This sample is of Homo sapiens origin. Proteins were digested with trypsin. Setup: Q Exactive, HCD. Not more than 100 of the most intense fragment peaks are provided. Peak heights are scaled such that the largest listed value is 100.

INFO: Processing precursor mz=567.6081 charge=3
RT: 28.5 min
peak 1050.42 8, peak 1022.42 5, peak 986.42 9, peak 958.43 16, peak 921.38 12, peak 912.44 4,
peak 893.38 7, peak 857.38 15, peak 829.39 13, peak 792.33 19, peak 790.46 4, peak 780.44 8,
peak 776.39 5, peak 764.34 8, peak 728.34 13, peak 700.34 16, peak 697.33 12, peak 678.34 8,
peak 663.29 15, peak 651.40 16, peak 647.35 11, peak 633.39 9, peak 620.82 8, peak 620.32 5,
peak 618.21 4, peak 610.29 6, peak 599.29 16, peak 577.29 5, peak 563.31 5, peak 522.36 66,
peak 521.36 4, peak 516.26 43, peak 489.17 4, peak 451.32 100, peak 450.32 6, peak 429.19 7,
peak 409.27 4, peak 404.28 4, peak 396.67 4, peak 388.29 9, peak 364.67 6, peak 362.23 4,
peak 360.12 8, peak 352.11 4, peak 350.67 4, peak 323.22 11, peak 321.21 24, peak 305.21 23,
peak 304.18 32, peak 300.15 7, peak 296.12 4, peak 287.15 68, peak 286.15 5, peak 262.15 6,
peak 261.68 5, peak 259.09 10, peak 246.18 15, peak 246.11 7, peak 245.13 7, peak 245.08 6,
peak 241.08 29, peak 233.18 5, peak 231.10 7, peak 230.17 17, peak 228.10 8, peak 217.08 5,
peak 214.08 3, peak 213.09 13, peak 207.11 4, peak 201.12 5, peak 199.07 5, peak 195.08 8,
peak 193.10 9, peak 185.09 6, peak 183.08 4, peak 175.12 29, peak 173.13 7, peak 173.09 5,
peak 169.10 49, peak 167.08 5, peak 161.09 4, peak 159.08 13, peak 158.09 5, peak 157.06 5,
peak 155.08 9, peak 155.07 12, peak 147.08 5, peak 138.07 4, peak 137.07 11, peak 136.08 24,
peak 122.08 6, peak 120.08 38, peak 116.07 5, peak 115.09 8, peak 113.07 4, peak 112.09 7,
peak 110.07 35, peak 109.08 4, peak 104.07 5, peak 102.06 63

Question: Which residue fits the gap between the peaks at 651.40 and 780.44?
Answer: The gap is 129.04, which matches glutamate (E), residue mass 129.04.

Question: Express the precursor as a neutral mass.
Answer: Mass (neutral) 1699.802 Da, computed as (m/z − 1.00728) × 3.

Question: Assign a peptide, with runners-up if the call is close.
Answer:
1. FRPDM[+15.9949]EEEEAK[+304.2071] 0.99

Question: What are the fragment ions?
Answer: 102.06 is immonium E; 112.09 is immonium R-NH3; 120.08 is immonium F; 261.68 is y2++; 287.15 is b2-NH3; 304.18 is b2; 305.21 is cleaved tag; 360.12 is internal PDM[+15.9949]; 396.67 is b6++; 451.32 is y1; 489.17 is internal PDM[+15.9949]E; 516.26 is b4; 522.36 is y2; 599.29 is b5-CH4SO; 618.21 is internal PDM[+15.9949]EE; 633.39 is y3-H2O; 651.40 is y3; 663.29 is b5; 728.34 is b6-CH4SO; 764.34 is a6; 780.44 is y4; 792.33 is b6; 857.38 is b7-CH4SO; 893.38 is a7; 921.38 is b7; 986.42 is b8-CH4SO; 1022.42 is a8; 1050.42 is b8